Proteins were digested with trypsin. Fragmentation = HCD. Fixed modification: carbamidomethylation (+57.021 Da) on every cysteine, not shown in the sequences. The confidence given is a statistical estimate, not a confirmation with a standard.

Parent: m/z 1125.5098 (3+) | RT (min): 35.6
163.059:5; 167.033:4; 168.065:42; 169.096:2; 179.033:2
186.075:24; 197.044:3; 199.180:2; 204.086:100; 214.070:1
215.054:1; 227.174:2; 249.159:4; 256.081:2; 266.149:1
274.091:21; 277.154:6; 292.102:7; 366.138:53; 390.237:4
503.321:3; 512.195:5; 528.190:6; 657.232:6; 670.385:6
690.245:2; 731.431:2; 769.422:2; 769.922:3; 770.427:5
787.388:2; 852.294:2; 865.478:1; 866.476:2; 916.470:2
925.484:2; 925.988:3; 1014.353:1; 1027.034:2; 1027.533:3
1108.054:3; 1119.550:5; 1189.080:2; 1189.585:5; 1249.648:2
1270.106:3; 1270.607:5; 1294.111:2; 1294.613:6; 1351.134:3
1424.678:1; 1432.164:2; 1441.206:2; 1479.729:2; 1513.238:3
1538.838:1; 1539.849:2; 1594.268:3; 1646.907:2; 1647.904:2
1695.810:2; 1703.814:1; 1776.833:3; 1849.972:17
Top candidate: YIIILDPAISGNETK carrying about 1728 Da of N-glycan of unsettled composition (prob. 90%)
Annotation: 168.065 is oxonium HexNAc-2H2O, 169.096 is int PA, 186.075 is oxonium HexNAc-H2O, 199.180 is int II-CO, 204.086 is oxonium HexNAc, 227.174 is int II, 249.159 is a2, 277.154 is b2, 366.138 is oxonium HexHexNAc, 390.237 is b3, 503.321 is b4, 512.195 is oxonium HexHexNAcFuc, 528.190 is oxonium Hex2HexNAc, 731.431 is b6, 916.470 is y9, 925.484 is Y1++, 925.988 is Y1++ isotope, 1027.034 is Y2++, 1027.533 is Y2++ isotope, 1108.054 is Y3++, 1189.080 is Y4++, 1189.585 is Y4++ isotope, 1270.106 is Y5++, 1270.607 is Y5++ isotope, 1646.907 is Y0, 1647.904 is Y0 isotope, 1849.972 is Y1